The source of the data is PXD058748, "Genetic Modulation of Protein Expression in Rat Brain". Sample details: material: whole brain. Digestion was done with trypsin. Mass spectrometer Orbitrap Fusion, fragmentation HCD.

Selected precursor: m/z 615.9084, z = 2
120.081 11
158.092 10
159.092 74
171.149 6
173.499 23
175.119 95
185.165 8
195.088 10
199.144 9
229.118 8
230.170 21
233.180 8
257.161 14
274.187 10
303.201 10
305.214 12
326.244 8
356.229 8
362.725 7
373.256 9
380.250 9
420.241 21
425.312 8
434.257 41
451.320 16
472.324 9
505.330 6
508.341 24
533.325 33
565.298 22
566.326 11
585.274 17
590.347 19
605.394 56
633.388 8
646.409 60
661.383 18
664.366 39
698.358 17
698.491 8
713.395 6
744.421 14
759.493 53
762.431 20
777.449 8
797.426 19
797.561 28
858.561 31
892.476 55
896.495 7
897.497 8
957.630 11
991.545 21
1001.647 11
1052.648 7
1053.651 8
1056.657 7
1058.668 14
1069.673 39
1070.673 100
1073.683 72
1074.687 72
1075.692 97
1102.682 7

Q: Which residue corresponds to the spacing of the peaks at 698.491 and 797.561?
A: A gap of 99.070 fits valine (V), residue mass 99.068.

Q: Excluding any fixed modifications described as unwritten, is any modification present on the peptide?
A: Yes. To be listed: a TMTpro tag on the N-terminus.

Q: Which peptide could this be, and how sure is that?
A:
1) (tmtpro)-EVLIVVVR, probability 99%

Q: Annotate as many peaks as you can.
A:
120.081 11 n/a
158.092 10 y1-NH3
159.092 74 n/a
171.149 6 n/a
173.499 23 n/a
175.119 95 y1
185.165 8 n/a
195.088 10 n/a
199.144 9 n/a
229.118 8 n/a
230.170 21 n/a
233.180 8 n/a
257.161 14 y2-NH3
274.187 10 y2
303.201 10 n/a
305.214 12 cleaved tag
326.244 8 internal VLI
356.229 8 y3-NH3
362.725 7 n/a
373.256 9 y3
380.250 9 n/a
420.241 21 n/a
425.312 8 internal VLIV
434.257 41 b1
451.320 16 n/a
472.324 9 y4
505.330 6 a2
508.341 24 n/a
533.325 33 b2
565.298 22 n/a
566.326 11 n/a
585.274 17 n/a
590.347 19 n/a
605.394 56 n/a
633.388 8 n/a
646.409 60 b3
661.383 18 n/a
664.366 39 n/a
698.358 17 n/a
698.491 8 y6
713.395 6 n/a
744.421 14 n/a
759.493 53 b4
762.431 20 n/a
777.449 8 n/a
797.426 19 n/a
797.561 28 y7
858.561 31 b5
892.476 55 n/a
896.495 7 n/a
897.497 8 n/a
957.630 11 b6
991.545 21 n/a
1001.647 11 n/a
1052.648 7 n/a
1053.651 8 n/a
1056.657 7 n/a
1058.668 14 n/a
1069.673 39 n/a
1070.673 100 n/a
1073.683 72 n/a
1074.687 72 n/a
1075.692 97 n/a
1102.682 7 n/a
Further peaks fit a co-eluting peptide: (tmtpro)-DLGATWVVLGHSER, 3+, precursor 615.34. Ions: y5 585.27, b3 590.35, b4 661.38, y6 698.36, b5 762.43, y7 797.43, y8 896.50